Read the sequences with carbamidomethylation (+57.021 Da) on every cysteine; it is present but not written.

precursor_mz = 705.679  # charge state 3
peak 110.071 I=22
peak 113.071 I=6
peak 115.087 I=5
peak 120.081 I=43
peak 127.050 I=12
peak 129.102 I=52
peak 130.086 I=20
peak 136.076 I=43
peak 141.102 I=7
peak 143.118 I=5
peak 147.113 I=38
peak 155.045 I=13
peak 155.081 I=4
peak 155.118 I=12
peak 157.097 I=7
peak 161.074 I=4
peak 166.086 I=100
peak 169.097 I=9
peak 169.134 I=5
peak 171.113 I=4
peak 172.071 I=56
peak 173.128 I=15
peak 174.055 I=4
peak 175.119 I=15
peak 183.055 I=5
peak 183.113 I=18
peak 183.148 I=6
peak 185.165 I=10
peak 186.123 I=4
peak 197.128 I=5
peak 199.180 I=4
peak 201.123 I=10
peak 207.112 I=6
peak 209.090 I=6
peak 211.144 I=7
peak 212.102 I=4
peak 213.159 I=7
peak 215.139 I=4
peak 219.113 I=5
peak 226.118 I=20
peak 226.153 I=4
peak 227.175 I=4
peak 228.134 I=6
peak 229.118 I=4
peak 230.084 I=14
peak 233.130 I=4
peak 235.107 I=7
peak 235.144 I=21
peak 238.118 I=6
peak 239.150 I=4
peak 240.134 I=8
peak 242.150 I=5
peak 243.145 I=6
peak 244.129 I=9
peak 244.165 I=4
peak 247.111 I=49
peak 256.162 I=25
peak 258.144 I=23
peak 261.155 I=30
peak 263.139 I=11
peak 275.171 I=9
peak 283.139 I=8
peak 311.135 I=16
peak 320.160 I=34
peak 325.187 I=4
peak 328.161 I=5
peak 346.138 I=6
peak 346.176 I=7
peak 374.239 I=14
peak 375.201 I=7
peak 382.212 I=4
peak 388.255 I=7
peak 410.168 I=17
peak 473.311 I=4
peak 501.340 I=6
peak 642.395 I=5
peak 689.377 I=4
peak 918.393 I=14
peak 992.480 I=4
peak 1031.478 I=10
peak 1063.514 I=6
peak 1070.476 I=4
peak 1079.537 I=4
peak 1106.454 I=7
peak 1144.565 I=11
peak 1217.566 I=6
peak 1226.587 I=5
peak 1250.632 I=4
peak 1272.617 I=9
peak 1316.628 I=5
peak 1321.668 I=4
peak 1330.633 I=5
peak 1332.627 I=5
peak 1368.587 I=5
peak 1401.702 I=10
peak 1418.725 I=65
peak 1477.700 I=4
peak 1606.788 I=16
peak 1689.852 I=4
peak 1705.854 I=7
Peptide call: VM[Oxidation]YVGMPASEDRFDILQK (99%)
Explained intensity: 39% | Protein's organism: Spodoptera frugiperda | Order taken from the database: V1-M2, G5-M6, S9-D14
Peak identities:
m/z 120.081: immonium F
m/z 129.102: y1-H2O
m/z 130.086: y1-NH3
m/z 136.076: immonium Y
m/z 147.113: y1
m/z 183.113: b2-CH4SO
m/z 219.113: a2
m/z 247.111: b2
m/z 258.144: y2-NH3
m/z 275.171: y2
m/z 320.160: int YVG
m/z 346.176: b3-CH4SO
m/z 388.255: y3
m/z 410.168: int M[Oxidation]YV
m/z 501.340: y4
m/z 1250.632: y10
m/z 1321.668: y11
m/z 1401.702: y12-NH3
m/z 1418.725: y12
m/z 1606.788: y14
m/z 1705.854: y15

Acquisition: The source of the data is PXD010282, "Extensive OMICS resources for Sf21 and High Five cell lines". The study's record names Spodoptera frugiperda and Trichoplusia ni. Proteogenomic resource study building genome assemblies and gene predictions for the insect cell lines Sf21 (Spodoptera frugiperda) and High Five (Trichoplusia ni). Deep proteomes of each cell line were acquired to validate predicted genes; there is no experimental treatment. Experimental condition: strain: Sf21; material: cells; extract: tryptic peptides, high pH reversed-phase prefractionated; method: MaxQuant Andromeda peak list, HCD FTMS. The peptides result from digestion with trypsin. Note that fragments of known charge are reported as if singly charged.